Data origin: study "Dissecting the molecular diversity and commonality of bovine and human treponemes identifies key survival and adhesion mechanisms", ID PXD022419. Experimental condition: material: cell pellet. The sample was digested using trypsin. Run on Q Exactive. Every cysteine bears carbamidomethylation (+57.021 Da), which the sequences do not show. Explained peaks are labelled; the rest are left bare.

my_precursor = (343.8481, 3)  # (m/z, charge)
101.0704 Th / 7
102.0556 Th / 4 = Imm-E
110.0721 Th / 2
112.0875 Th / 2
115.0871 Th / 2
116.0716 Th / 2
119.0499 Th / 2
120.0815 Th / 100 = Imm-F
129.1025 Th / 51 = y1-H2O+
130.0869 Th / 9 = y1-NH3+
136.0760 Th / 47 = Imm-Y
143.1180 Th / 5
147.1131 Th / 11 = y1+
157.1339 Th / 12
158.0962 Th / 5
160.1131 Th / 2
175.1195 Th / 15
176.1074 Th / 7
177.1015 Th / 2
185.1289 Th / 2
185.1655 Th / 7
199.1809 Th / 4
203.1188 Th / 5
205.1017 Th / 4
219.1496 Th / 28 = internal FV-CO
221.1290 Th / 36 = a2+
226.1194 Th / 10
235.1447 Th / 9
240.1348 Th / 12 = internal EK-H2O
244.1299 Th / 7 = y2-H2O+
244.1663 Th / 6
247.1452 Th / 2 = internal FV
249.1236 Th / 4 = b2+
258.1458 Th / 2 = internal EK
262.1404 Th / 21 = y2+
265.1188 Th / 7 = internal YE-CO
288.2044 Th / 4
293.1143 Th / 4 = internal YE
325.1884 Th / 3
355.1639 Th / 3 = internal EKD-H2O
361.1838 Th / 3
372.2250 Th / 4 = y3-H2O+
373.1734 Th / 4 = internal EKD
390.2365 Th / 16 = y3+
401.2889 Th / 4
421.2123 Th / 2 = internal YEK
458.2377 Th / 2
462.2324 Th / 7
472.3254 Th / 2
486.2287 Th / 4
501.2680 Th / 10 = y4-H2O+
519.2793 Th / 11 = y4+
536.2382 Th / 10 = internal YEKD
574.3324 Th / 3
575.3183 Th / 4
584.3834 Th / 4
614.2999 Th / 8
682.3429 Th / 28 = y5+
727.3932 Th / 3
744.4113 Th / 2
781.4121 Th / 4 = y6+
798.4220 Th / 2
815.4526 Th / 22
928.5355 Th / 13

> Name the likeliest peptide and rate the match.
1. TFVYEKDK [very strong]

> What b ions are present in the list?
b2.